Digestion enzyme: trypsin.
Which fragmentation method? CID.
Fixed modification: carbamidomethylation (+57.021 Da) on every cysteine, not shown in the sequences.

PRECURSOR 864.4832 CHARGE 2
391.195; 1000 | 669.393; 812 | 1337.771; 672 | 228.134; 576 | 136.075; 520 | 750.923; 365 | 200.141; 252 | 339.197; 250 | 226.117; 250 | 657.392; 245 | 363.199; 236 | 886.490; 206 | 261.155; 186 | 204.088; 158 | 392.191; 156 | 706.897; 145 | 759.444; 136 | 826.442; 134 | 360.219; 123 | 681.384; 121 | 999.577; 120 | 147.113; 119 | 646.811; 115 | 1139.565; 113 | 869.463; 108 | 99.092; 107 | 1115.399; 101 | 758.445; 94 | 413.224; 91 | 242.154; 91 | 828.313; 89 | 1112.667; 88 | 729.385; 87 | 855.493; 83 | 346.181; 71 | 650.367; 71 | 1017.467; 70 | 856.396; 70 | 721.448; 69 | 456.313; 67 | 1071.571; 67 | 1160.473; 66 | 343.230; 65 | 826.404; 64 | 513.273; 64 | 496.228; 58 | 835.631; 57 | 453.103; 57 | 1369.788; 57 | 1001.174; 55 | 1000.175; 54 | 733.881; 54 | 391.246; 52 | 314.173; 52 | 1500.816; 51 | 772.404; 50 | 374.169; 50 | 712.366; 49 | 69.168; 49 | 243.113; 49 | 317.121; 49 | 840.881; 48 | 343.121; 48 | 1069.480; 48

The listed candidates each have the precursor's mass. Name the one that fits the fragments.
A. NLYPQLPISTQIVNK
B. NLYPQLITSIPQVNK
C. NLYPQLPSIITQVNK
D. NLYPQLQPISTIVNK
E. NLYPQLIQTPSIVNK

E
In terms of matched b and y ions, the counts are 13 for A, 13 for B, 13 for C, 12 for D and 16 for E.

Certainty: 0.99
Matched peaks:
y1+	147.113
y2+	261.155
y3+	360.219
y6+	657.392
y7+	758.445
y8+	886.490
y9+	999.577
y10+	1112.667
y12+	1337.771
y12++	669.393
y13+	1500.816
y13++	750.923
b2+	228.134
b3+	391.195
b6+	729.385
b9+	1071.571
y8-NH3+	869.463
b3-NH3+	374.169
b6-NH3+	712.366
a2+	200.141
a3+	363.199
p-H2O++	855.493
internal PQ	226.117
Imm-Y	136.075